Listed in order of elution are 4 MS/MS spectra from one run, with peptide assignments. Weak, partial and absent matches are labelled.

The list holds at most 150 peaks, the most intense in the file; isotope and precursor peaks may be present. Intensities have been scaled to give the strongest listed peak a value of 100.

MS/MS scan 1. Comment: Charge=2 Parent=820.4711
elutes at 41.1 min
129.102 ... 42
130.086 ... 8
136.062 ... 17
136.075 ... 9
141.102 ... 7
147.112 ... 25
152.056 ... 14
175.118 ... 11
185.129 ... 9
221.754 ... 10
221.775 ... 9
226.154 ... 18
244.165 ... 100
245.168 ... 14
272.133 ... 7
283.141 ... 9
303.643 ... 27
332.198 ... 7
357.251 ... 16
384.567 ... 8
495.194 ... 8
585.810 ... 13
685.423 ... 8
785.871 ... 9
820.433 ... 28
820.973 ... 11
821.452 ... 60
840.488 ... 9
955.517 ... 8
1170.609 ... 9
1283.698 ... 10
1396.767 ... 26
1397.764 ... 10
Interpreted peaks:
y1 +K	147.112
y2 +P	244.165
y3 +L	357.251
y6 +SQI	685.423
b7	840.488
b8 +D	955.517
b10 +SQ	1170.609
b10 2+	585.810
b11 +I	1283.698
b12 +L	1396.767
y1-H2O	129.102
y1-NH3	130.086
y2-H2O	226.154
y2 isotope	245.168
b12 isotope	1397.764
Assignment: KIDQK[+57.0215]AVDSQILPK (35%)

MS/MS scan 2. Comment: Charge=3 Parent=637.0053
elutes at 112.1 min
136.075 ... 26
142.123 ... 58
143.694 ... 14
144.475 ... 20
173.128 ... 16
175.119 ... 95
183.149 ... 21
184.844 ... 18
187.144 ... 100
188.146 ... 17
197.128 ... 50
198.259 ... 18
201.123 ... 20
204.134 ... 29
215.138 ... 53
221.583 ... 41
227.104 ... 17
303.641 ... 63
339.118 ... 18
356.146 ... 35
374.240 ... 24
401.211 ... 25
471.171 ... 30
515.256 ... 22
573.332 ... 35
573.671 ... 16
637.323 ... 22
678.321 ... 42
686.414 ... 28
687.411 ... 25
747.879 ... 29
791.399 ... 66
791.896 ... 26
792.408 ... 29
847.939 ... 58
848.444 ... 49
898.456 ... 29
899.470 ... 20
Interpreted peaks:
y1 +R	175.119
y3 +PE	401.211
y4 +N	515.256
y5 +Y	678.321
y6 +L	791.399
y12 2+	747.879
y14 2+ +IS	847.939
y15 2+ +T	898.456
b2 +IT	215.138
b2-H2O	197.128
a2	187.144
int IS-CO	173.128
int IS	201.123
int PE	227.104
imm(Y)	136.075
a2 isotope	188.146
y6 isotope	792.408
y14 2+ isotope	848.444
Assignment: ITISPLQELTLYNPER, carrying a sodium ion in place of a proton (+21.982 Da) at an undetermined site (90%)

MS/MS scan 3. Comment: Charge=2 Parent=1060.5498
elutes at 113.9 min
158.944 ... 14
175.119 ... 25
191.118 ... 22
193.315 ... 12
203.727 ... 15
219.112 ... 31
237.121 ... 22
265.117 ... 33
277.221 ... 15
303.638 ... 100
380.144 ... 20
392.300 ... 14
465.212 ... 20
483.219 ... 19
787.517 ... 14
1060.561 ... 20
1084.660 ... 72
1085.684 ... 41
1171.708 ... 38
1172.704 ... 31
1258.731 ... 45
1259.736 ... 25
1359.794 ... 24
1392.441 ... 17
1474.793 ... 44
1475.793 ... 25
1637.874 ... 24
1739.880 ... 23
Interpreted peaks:
y1 +R	175.119
y7	787.517
y10 +PSI	1084.660
y11 +S	1171.708
y12 +S	1258.731
y13 +T	1359.794
y14 +D	1474.793
y15 +Y	1637.874
b2 +AF	219.112
b4 +YT	483.219
b4-H2O	465.212
a2	191.118
int YT-CO	237.121
int YT	265.117
int TYD	380.144
y11 isotope	1172.704
y12 isotope	1259.736
y14 isotope	1475.793
Assignment: AFYTYDTSSPSILTLTAIR (99%)
Mass error: +0.6 ppm | Bonds covered: 9 of 18 | Order not shown by the fragments: A1-F2, Y3-T4, P10-I12, L13-I18

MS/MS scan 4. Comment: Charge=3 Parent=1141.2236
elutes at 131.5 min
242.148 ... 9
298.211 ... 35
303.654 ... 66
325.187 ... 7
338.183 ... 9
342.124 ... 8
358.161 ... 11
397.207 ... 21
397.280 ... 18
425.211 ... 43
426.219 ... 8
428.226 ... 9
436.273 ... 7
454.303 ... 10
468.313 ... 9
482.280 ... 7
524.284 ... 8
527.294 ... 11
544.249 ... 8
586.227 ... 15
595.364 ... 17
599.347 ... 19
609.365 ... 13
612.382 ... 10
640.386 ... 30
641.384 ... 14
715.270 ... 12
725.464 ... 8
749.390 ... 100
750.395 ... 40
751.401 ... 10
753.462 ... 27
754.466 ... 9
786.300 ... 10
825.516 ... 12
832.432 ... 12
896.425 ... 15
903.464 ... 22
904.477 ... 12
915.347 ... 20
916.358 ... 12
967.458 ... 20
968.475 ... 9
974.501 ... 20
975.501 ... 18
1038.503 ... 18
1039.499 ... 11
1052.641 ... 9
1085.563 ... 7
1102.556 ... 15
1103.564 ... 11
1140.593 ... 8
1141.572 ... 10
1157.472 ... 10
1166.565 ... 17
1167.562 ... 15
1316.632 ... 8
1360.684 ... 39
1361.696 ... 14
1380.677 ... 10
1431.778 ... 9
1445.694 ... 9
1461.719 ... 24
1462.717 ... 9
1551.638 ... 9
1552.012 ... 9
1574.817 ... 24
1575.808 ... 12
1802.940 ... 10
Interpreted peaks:
y2 +YR	338.183
y3 +S	425.211
y4 +V	524.284
y6 +PQ	749.390
y7 +M[+15.9949]	896.425
y8 +A	967.458
y9 +A	1038.503
y10 +Q	1166.565
y12 +TL	1380.677
b3 +ALL	298.211
b4 +V	397.280
b6 +WG	640.386
b7 +I	753.462
y7-CH4SO	832.432
y8-CH4SO	903.464
y9-CH4SO	974.501
y10-CH4SO	1102.556
a6	612.382
a7	725.464
int PQV	325.187
int PVNC[+57.0215]D	586.227
int PVNC[+57.0215]DE	715.270
b6 isotope	641.384
y6 isotope	750.395
y6 2nd isotope	751.401
b7 isotope	754.466
y9-CH4SO isotope	975.501
y9 isotope	1039.499
y10-CH4SO isotope	1103.564
y10 isotope	1167.562
Assignment: ALLVWGIPVNC[+57.0215]DEAEIEETLQAAM[+15.9949]PQVSYR isolated at M+3 (60%); ALLVWGIPVN[+0.9840]C[+57.0215]DEAEIEETLQAAM[+15.9949]PQVSYR isolated at M+2 (30%)

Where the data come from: Species listed for the study: Caenorhabditis elegans and Homo sapiens. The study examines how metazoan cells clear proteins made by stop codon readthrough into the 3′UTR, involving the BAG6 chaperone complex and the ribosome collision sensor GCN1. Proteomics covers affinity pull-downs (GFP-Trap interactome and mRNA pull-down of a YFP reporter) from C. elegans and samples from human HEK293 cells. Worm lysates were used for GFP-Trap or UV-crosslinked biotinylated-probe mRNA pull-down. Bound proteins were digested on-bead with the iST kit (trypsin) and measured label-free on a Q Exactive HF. Proteolytic enzyme: trypsin. Precursors were fragmented using HCD; instrument: Q Exactive HF.